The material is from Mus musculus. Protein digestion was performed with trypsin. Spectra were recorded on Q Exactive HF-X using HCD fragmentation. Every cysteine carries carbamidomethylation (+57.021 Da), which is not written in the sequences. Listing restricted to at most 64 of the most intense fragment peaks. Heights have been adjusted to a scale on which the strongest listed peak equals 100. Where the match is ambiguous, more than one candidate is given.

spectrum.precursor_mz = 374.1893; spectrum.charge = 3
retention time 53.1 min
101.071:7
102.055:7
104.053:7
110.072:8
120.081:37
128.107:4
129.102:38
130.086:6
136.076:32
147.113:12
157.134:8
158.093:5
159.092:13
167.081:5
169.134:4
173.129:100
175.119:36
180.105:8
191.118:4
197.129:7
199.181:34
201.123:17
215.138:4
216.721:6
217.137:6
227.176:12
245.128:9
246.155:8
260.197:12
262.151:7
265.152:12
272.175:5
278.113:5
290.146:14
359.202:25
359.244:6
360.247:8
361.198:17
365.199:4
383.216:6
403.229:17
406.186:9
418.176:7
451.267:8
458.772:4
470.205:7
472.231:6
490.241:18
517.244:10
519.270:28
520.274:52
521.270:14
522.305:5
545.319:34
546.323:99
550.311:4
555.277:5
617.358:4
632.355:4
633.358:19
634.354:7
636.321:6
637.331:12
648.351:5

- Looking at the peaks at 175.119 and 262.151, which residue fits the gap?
  A difference of 87.032 is observed; it matches serine (S), residue mass 87.032.

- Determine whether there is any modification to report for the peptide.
  No, none.

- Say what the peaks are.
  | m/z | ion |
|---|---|
| 110.072 | immonium H |
| 120.081 | immonium F |
| 136.076 | immonium Y |
| 158.093 | y1-NH3 |
| 175.119 | y1 |
| 180.105 | y3++ |
| 245.128 | y2-NH3 |
| 262.151 | y2 |
| 359.202 | y3 |
| 365.199 | b3 |

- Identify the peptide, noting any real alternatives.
  * NIHFSYPSR (95%)

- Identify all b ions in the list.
  b3.

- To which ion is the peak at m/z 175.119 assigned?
  At m/z 175.119: y1, corresponding to the last residue (R), charge 1+.

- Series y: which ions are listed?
  y1, y2 and y3.

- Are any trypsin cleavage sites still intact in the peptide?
  No site was missed.